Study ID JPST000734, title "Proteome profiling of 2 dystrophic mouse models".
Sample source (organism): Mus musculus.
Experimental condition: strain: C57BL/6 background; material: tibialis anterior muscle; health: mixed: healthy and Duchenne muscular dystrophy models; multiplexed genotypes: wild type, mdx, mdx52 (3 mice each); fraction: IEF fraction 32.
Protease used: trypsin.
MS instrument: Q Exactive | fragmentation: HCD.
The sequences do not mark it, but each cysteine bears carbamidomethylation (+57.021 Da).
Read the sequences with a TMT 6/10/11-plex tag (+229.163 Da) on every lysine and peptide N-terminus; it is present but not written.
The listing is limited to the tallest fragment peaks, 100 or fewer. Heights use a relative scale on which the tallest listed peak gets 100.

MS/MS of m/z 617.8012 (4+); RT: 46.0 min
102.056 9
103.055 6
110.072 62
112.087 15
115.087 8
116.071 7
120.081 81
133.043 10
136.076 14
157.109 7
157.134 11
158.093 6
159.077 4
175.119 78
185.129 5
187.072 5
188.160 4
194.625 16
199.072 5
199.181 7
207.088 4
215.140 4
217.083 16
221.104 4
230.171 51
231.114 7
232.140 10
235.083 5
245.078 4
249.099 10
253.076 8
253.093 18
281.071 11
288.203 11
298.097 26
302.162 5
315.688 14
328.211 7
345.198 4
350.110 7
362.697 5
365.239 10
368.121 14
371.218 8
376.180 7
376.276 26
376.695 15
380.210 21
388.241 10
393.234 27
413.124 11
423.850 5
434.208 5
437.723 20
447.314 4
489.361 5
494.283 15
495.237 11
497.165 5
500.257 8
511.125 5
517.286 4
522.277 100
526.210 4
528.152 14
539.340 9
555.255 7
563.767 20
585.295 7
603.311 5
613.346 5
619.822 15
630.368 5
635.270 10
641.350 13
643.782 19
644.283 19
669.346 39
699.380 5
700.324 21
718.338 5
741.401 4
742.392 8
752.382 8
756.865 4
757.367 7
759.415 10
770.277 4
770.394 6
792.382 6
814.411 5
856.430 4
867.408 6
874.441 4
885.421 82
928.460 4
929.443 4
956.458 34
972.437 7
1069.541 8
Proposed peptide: YEFTDALLCHDDELEGRR 99%
Modified residues: only the fixed ones
Monoisotopic mass: 2467.1641 Da
Precursor error: +4.7 ppm
Share of listed intensity explained: 81%
Bonds covered: 16 of 17
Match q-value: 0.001
Protein match: Prolyl 3-hydroxylase OGFOD1 (Ogfod1, Q3U0K8)
Order taken from the database: G16-R17
Annotated peaks: 102.056 = E immonium; 110.072 = H immonium; 112.087 = R-NH3 immonium; 120.081 = F immonium; 133.043 = C(cam) immonium; 136.076 = Y immonium; 157.109 = y_1-H2O; 157.134 = internal-AL-CO; 158.093 = y_1-NH3; 159.077 = internal-DA-CO; 175.119 = y_1; 185.129 = internal-AL; 187.072 = internal-DA; 194.625 = y_3++; 199.072 = internal-TD-H2O; 217.083 = internal-TD; 230.171 = intact tag; 245.078 = internal-DE; 253.093 = internal-HD; 298.097 = internal-CH; 315.688 = y_5++; 365.239 = a_1; 368.121 = internal-HDD; 371.218 = y_3-NH3; 376.180 = y_9+++; 380.210 = y_6++; 388.241 = y_3; 393.234 = b_1; 413.124 = internal-CHD; 437.723 = y_7++; 494.283 = a_2; 495.237 = y_8++; 497.165 = internal-HDDE; 500.257 = y_4-NH3; 517.286 = y_4; 522.277 = b_2; 526.210 = internal-LCHD; 528.152 = internal-CHDD; 555.255 = y_9-NH3++; 563.767 = y_9++; 613.346 = y_5-NH3; 630.368 = y_5; 635.270 = y_10-NH3++; 641.350 = a_3; 643.782 = y_10++; 644.283 = y_10++ iso1; 669.346 = b_3; 700.324 = y_11++; 741.401 = y_6-H2O; 742.392 = y_6-NH3; 752.382 = b_4-H2O; 756.865 = y_12++; 757.367 = y_12++ iso1; 759.415 = y_6; 770.394 = b_4; 792.382 = y_13++; 856.430 = y_7-H2O; 867.408 = b_5-H2O; 874.441 = y_7; 885.421 = b_5; 928.460 = a_6; 956.458 = b_6; 972.437 = y_8-NH3; 1069.541 = b_7